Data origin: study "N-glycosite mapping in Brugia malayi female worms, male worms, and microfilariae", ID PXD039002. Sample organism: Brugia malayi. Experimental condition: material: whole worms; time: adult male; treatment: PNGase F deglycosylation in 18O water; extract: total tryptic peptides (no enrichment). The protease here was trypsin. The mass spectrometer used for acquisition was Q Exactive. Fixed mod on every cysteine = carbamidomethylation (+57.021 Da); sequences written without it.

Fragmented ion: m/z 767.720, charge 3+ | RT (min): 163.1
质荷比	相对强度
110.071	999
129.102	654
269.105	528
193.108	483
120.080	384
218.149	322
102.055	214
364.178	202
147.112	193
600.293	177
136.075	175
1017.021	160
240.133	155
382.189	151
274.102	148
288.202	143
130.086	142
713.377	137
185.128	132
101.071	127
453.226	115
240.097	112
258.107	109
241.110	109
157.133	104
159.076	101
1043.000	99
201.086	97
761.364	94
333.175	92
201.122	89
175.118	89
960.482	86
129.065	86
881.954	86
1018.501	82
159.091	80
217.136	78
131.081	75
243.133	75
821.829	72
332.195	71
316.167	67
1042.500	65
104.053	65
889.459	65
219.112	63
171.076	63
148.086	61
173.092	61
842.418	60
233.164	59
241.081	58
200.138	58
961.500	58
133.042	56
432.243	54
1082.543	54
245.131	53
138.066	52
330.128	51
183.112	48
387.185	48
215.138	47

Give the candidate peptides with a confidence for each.
HMIAFIEQEAIEKAEEVDAK (almost certain, 99%)

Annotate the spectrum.
110.071 = immonium H | 129.102 = y1-H2O | 269.105 = b2 | 120.080 = immonium F | 218.149 = y2 | 102.055 = immonium E | 364.178 = b3-H2O | 147.112 = y1 | 600.293 = b5 | 1017.021 = y18++ | 382.189 = b3 | 130.086 = y1-NH3 | 713.377 = b6 | 185.128 = internal IA | 101.071 = immonium Q | 453.226 = b4 | 240.097 = internal EQ-H2O | 258.107 = internal EQ | 241.110 = a2 | 157.133 = internal IA-CO | 1043.000 = b18++ isotope | 201.086 = internal EA | 761.364 = y7 | 333.175 = y3 | 201.122 = y2-NH3 | 960.482 = y17++ | 1018.501 = y9 | 217.136 = internal MI-CO | 243.133 = internal IE | 332.195 = internal IAF | 316.167 = internal MIA | 1042.500 = b18++ | 104.053 = immonium M | 889.459 = y8 | 219.112 = internal AF | 173.092 = internal EA-CO | 842.418 = b7 | 200.138 = y2-H2O | 432.243 = y4 | 1082.543 = y19++ | 245.131 = internal MI | 330.128 = internal AEE | 215.138 = internal IE-CO

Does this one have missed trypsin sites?
The enzyme failed to cut after K13, giving a count of 1.

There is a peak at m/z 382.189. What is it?
m/z 382.189 corresponds to b3, i.e. the first 3 residues (HMI), charge 1+.